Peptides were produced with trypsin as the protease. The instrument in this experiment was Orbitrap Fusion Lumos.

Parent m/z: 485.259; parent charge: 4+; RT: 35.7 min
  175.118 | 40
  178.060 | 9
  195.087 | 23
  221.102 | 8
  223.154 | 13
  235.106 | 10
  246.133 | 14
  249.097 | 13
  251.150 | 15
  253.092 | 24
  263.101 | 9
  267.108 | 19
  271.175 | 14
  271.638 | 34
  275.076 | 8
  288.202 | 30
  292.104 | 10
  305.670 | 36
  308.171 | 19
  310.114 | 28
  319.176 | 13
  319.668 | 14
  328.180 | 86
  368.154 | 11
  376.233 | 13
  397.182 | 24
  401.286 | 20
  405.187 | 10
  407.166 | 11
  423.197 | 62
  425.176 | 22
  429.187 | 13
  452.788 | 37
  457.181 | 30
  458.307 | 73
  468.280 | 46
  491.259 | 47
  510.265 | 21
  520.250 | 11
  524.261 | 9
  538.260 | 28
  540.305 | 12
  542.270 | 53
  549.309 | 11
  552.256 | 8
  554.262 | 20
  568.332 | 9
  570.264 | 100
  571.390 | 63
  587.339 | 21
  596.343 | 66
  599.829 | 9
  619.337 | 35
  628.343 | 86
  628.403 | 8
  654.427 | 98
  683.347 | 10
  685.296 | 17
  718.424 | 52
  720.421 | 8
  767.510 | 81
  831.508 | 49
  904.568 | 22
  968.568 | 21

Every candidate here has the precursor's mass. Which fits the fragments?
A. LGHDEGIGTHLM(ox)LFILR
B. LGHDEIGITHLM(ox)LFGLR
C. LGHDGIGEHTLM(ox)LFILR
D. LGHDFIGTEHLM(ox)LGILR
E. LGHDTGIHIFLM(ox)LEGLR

Answer D: LGHDFIGTEHLM(ox)LGILR. How many b and y ions match? 5 for A, 4 for B, 5 for C, 16 for D and 4 for E.

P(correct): 0.99
Ion assignments:
175.118 → y1
195.087 → internal-GH
223.154 → internal-HL-28
235.106 → internal-DF-28
249.097 → internal-EH-18
251.150 → internal-HL
253.092 → internal-HD
263.101 → internal-DF
267.108 → internal-EH
271.175 → y2-17
288.202 → y2
308.171 → b3
310.114 → internal-GHD
368.154 → internal-TEH
401.286 → y3
405.187 → b4-18
423.197 → b4
425.176 → internal-GTEH
457.181 → internal-GHDF
458.307 → y4
540.305 → y9-18^2
542.270 → a5
549.309 → y9^2
552.256 → b5-18
554.262 → b10^2
570.264 → b5
571.390 → y5
596.343 → y11-64^2
599.829 → y10^2
619.337 → y11-18^2
628.343 → y11^2
654.427 → y6-64
683.347 → b6
718.424 → y6
767.510 → y7-64
831.508 → y7
904.568 → y8-64
968.568 → y8